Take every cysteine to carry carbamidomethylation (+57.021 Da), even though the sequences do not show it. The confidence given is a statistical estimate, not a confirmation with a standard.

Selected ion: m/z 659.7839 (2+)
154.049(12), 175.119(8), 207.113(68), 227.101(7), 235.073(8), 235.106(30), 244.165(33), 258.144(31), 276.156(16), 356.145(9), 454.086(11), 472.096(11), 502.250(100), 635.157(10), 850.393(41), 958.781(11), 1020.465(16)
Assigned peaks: 276.16 is y2+, 502.25 is y4+, 850.39 is y7+, 235.11 is b2+, 258.14 is y2-H2O+, 1020.47 is y9-CH4SO+, 207.11 is a2+, 227.10 is int PE, 235.07 is int SM(ox), 356.15 is int PEE
Best candidate: AYSM(ox)ANYPEEK
Assignment confidence: 90%
Mods: oxidation on M4
Molecular formula: C57H83N13O21S
Error: -1.1 ppm
Cleavages seen: 4 of 10
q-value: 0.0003
Species: Pseudomonas aeruginosa
Order not fixed by the main ion series: A1-Y2, S3-M4, A5-Y7, P8-E9, E10-K11

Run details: The sample was obtained from Pseudomonas aeruginosa PAO1. Experimental condition: material: cells; medium: M9 minimal medium; time: 16 h (mid-log phase). The proteins were cleaved with trypsin. Measured on Q Exactive.